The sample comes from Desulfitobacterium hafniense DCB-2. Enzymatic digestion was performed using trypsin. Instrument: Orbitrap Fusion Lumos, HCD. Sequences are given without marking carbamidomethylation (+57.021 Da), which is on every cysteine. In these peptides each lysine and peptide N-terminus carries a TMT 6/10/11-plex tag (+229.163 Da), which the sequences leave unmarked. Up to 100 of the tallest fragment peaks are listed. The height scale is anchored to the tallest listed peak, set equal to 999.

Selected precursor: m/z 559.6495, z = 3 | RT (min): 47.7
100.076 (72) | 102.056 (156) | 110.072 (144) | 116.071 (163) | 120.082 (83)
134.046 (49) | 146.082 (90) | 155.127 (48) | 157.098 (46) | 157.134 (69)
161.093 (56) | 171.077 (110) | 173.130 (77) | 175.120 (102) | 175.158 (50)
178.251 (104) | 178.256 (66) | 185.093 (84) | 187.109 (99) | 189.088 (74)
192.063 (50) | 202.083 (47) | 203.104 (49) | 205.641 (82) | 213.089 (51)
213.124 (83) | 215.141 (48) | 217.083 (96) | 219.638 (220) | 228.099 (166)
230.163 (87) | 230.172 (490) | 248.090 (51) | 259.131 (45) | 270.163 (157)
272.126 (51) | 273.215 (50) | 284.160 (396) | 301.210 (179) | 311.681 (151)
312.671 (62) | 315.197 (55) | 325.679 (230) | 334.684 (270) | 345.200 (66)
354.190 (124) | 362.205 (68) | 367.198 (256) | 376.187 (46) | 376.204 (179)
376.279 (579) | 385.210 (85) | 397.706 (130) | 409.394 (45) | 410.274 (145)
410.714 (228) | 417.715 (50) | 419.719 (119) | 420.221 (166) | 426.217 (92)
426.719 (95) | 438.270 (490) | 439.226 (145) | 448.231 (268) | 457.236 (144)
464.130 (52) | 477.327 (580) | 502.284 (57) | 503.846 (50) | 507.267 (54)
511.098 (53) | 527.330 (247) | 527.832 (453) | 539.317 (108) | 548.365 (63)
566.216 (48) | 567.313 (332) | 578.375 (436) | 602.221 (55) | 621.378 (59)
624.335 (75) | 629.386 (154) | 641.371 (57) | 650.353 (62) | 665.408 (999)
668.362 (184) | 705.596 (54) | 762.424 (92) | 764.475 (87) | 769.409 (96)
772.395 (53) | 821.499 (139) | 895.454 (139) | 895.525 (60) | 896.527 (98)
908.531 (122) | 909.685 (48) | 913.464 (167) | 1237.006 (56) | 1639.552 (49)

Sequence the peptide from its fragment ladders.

The uncharged mass of the precursor at m/z 559.6495 (3+) is 1675.927 Da.

y series, reading in from the C-terminus, initial value water plus a proton (19.018):
y1 376.279: +357.261 = K(+229.16)
y2 477.327: +101.048 = T
y3 578.375: +101.048 = T
y4 665.408: +87.033 = S
y5 764.475: +99.067 = V
y6 821.499: +57.024 = G
y7 908.531: +87.032 = S
From the last y ion to the intact peptide (MH+): 768.40 = a gap of unknown composition

From a start of one proton (1.007), the b ions read from the N-terminal end:
b1 301.210: +300.203 = A with the terminal +229.16
b2 438.270: +137.060 = H
b3 567.313: +129.043 = E
b4 668.362: +101.049 = T
b5 769.409: +101.047 = T
b7 913.464: +144.055 = a gap, perhaps G + S

The match is AHETTSGVSTTK (calculated mass 1675.915 Da).

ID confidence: near certain
Ion assignments:
376.279	y1
477.327	y2
578.375	y3
665.408	y4
764.475	y5
821.499	y6
908.531	y7
301.210	b1
438.270	b2
219.638	b2^2
567.313	b3
284.160	b3^2
668.362	b4
334.684	b4^2
769.409	b5
385.210	b5^2
913.464	b7
457.236	b7^2
230.163	y2-H2O^2
650.353	b4-H2O
325.679	b4-H2O^2
376.204	b5-H2O^2
419.719	b6-H2O^2
895.454	b7-H2O
448.231	b7-H2O^2
273.215	a1
410.274	a2
539.317	a3
157.098	GV internal
161.093	TS-CO internal
171.077	TS-H2O internal
185.093	TT-H2O internal
187.109	VS internal
189.088	TS internal
203.104	TT internal
102.056	imm. E
110.072	imm. H
230.172	cleaved tag